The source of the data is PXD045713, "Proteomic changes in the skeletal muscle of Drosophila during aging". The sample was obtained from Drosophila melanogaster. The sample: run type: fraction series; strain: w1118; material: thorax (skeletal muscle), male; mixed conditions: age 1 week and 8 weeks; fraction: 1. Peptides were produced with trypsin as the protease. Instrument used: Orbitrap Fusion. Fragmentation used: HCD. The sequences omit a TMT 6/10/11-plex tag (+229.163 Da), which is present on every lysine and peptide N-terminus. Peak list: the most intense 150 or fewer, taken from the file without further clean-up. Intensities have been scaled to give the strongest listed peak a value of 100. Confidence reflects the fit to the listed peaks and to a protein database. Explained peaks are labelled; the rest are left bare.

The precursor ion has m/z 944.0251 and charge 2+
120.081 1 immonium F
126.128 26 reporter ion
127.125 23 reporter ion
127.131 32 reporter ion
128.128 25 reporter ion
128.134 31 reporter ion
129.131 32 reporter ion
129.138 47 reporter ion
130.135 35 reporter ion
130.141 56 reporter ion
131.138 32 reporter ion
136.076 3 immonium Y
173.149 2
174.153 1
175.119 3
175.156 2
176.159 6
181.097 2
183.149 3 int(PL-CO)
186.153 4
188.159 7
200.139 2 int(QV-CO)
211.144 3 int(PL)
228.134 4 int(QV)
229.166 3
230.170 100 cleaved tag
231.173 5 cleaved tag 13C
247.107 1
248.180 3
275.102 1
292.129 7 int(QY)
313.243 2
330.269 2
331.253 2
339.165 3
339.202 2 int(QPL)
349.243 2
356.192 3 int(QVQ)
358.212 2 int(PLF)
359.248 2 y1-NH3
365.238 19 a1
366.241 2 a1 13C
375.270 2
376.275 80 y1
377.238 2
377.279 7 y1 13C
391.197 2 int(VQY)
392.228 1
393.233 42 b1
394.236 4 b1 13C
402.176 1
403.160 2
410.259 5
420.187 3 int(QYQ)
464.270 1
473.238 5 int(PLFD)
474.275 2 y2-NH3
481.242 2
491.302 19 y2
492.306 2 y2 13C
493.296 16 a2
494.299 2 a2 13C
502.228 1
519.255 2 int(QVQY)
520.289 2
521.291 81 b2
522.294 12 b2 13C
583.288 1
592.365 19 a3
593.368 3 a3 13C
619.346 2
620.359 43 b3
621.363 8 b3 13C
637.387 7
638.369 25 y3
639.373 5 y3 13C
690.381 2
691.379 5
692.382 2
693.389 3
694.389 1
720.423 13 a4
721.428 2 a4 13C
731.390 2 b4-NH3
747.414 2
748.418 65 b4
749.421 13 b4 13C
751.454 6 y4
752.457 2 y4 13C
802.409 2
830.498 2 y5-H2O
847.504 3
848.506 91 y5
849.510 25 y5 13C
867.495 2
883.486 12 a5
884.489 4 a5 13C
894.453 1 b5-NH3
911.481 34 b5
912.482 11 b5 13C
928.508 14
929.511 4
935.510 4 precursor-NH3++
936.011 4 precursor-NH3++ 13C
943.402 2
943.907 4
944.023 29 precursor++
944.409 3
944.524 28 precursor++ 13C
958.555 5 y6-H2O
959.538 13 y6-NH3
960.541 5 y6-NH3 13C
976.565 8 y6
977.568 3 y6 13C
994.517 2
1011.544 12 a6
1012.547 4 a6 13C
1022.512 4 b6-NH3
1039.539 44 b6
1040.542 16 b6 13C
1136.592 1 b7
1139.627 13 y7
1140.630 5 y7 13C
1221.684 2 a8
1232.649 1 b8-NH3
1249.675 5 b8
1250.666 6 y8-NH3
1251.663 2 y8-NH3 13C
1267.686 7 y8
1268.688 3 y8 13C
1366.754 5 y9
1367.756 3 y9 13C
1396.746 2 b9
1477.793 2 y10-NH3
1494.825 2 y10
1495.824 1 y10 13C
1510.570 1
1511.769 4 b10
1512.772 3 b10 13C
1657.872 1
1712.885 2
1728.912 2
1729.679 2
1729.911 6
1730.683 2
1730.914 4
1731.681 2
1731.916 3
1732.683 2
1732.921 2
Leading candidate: YQVQYQPLFDK
Certainty: 99%
PTMs: only the fixed ones | Formula: C84[13C]8H137N17[15N]2O23 | Calculated monoisotopic mass: 1886.0344 Da | Intensity explained: 90% | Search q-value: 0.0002 | Species: Drosophila melanogaster | Neutral mass: 1886.036 Da